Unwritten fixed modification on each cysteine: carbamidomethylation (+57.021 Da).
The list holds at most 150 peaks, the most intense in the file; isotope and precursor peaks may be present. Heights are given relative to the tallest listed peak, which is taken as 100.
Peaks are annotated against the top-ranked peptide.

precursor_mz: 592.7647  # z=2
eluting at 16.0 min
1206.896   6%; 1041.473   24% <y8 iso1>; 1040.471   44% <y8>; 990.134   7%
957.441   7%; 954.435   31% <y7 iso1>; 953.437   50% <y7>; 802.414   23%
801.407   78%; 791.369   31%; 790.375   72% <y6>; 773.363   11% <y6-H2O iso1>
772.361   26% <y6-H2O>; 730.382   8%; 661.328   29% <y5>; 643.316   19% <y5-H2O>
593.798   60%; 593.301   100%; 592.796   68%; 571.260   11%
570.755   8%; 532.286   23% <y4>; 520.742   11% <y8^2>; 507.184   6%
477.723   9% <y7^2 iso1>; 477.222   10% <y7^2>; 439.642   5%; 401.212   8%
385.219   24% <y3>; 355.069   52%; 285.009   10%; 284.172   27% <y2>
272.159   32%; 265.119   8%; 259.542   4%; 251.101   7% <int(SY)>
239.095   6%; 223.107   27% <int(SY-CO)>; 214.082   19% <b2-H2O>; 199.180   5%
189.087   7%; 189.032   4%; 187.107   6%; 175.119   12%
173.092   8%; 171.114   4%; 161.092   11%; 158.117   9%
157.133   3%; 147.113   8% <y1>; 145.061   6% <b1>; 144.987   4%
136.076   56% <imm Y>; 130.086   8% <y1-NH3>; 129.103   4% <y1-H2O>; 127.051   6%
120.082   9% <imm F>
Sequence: (carb)-TSYEEFTHK
Posterior probability: 0.99
Chemical formula: C52H73N13O19 | Bonds covered: 8 of 8 | From protein: Pre-mRNA-processing-splicing factor 8 (PRPF8, Q6P2Q9) | Protein positions: 1202-1210 | Residues whose order the peaks leave open: none

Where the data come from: Source species: Homo sapiens. Recorded for this sample: run type: fraction series; strain: HEK293; material: cells; fraction: 09. Digestion protease: trypsin. Precursor fragmentation: HCD.